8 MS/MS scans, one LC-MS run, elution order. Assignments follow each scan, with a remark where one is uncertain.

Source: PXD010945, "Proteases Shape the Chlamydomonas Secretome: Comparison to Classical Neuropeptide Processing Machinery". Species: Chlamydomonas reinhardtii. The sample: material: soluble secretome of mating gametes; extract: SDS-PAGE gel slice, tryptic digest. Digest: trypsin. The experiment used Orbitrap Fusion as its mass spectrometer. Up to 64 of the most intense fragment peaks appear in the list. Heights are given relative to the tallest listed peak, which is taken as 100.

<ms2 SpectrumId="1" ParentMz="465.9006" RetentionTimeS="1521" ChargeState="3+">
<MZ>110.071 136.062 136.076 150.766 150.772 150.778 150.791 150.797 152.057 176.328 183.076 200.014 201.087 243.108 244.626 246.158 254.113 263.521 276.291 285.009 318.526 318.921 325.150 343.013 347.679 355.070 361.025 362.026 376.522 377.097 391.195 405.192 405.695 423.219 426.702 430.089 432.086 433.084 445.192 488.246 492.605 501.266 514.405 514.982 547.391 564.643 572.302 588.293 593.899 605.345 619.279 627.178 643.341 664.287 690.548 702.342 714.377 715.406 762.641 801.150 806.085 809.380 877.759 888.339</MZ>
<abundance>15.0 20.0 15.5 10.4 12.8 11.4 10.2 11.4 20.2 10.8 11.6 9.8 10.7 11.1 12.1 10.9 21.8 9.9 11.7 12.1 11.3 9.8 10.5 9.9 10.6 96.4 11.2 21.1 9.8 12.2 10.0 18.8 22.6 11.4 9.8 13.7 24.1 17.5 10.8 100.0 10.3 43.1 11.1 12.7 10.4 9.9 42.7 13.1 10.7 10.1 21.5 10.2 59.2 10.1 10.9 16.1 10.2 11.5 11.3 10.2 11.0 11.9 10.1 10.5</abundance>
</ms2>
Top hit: no confident match

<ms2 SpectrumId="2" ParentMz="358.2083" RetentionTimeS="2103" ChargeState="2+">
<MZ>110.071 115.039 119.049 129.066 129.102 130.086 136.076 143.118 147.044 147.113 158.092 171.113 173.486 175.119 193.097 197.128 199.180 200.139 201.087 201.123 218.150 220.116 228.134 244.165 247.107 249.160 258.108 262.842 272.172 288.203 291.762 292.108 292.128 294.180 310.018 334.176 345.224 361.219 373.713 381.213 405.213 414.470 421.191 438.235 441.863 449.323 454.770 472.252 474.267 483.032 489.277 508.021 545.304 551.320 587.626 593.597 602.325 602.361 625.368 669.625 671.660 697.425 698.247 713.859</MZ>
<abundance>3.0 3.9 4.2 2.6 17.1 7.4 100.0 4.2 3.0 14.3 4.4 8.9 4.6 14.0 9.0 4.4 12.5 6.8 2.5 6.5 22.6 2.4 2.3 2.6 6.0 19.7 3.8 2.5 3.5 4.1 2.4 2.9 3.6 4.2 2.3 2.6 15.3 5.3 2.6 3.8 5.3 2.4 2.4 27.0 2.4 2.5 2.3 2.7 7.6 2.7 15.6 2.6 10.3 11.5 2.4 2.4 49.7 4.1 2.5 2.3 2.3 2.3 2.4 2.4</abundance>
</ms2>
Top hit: LGAELGR
ID confidence: low, 55%
Lower-ranked matches: LGAEGLR - very low, 25%
The fragments do not clearly separate these candidates.
Peak annotations under the best match:
mz,ion
175.119,y1+ +R
345.224,y3+ +LG
474.267,y4+ +E
545.304,y5+ +A
602.325,y6+ +G
171.113,b2+ +LG
158.092,y1-NH3+
143.118,a2+
258.108,internal GAE

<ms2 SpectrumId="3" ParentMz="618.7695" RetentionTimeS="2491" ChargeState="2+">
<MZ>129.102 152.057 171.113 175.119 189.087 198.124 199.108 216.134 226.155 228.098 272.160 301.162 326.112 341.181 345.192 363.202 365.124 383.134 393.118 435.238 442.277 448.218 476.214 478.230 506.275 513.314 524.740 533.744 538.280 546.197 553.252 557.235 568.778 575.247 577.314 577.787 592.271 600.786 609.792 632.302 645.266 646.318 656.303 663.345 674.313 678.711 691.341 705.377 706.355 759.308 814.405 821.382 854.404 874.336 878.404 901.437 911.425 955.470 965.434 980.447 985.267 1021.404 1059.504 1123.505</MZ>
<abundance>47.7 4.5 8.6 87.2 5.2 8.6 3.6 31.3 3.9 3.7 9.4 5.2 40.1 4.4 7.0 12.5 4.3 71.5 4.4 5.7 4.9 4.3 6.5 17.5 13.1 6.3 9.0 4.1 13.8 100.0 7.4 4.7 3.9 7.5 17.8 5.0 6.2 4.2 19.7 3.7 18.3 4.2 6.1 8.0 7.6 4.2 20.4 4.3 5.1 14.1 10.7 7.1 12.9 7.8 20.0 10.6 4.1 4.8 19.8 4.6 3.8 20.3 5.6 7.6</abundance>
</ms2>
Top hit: unassigned

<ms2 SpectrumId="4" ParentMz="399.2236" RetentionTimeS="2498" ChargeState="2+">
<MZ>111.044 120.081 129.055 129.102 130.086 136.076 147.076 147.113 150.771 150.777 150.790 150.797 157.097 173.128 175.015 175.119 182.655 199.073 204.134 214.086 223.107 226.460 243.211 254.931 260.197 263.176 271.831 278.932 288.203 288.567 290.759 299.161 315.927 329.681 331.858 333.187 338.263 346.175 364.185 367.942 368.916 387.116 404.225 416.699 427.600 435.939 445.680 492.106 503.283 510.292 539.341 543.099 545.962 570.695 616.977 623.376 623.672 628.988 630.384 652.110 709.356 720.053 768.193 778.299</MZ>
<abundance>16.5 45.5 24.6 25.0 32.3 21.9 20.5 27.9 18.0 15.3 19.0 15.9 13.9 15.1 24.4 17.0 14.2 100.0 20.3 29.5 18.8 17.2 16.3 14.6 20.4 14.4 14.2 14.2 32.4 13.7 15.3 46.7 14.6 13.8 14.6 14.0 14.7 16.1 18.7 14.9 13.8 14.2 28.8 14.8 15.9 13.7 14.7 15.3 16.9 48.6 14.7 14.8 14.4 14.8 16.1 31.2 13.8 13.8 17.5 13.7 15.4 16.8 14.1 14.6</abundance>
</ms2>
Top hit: SSISYIK
ID confidence: moderate, 70%
Peak annotations:
mz,ion
147.113,y1+ +K
260.197,y2+ +I
510.292,y4+ +SY
623.376,y5+ +I
129.102,y1-H2O+
130.086,y1-NH3+
147.076,a2+
136.076,Y immonium

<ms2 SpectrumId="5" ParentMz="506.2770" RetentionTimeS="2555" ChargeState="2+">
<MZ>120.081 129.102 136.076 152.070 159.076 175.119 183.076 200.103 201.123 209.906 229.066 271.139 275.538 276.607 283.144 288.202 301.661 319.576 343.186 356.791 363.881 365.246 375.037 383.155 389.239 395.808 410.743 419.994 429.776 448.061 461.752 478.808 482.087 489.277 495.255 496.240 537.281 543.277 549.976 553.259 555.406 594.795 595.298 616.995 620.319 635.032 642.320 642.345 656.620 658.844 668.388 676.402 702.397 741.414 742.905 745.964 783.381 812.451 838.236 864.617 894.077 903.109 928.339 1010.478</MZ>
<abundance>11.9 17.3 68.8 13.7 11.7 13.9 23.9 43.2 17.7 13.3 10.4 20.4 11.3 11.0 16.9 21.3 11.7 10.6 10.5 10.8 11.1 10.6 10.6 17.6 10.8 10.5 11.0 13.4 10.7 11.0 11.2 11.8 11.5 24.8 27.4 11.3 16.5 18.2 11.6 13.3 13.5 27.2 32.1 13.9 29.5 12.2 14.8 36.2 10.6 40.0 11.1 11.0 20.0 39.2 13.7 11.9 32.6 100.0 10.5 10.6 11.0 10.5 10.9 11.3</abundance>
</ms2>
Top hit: unidentified

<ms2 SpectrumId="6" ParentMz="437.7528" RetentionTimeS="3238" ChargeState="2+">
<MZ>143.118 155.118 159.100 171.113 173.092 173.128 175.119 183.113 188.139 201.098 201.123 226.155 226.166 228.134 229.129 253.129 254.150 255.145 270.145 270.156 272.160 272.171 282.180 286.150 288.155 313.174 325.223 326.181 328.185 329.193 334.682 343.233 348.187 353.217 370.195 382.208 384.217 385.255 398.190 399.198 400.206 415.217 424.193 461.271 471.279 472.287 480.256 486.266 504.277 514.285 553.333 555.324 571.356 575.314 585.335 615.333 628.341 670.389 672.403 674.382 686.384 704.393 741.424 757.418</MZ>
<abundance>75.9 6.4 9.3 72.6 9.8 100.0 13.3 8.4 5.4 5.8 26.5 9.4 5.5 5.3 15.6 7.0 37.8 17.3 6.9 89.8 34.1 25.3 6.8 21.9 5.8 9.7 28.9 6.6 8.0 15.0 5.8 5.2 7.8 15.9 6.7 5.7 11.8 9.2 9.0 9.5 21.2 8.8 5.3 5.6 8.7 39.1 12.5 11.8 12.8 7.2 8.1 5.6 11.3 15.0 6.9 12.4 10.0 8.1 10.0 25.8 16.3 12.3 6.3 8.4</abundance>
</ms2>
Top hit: VTASIVER
ID confidence: low, 45%
Peak annotations:
mz,ion
175.119,y1+ +R
674.382,y6+
201.123,b2+ +VT
272.160,b3+ +A
286.150,y2-H2O+
585.335,y5-H2O+
757.418,y7-H2O+
183.113,b2-H2O+
254.150,b3-H2O+
553.333,b6-H2O+
173.128,a2+

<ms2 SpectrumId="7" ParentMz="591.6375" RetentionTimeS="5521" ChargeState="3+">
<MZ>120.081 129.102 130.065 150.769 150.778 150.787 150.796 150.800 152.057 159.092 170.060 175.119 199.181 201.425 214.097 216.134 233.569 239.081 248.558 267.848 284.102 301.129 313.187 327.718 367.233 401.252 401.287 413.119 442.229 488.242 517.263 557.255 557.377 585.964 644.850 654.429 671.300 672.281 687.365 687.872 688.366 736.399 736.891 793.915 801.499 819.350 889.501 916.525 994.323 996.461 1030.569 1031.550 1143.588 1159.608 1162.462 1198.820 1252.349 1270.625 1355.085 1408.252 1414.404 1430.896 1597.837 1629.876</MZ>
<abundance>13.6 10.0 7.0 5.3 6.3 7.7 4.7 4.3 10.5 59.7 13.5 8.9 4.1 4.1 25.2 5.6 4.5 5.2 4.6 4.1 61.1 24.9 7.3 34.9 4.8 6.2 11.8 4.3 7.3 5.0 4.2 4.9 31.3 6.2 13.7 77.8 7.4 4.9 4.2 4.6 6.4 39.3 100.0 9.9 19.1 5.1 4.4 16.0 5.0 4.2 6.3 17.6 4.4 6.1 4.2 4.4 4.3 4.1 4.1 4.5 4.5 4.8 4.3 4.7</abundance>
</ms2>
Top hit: none found

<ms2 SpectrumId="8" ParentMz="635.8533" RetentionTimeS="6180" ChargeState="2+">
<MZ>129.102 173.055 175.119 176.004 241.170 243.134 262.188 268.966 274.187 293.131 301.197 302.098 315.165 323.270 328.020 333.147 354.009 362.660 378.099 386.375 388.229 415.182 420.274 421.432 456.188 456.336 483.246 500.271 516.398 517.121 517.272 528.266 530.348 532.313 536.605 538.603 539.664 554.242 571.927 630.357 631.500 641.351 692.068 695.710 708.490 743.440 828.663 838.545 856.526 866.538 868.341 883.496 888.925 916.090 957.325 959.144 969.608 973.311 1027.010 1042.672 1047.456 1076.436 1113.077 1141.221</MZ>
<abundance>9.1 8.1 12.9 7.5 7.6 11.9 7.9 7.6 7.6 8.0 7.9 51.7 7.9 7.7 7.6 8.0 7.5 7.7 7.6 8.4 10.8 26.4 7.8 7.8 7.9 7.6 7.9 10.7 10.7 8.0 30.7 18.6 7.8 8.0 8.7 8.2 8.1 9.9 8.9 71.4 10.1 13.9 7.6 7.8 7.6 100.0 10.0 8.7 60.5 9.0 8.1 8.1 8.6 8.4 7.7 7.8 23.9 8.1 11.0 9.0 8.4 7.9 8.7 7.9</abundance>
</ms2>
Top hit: none found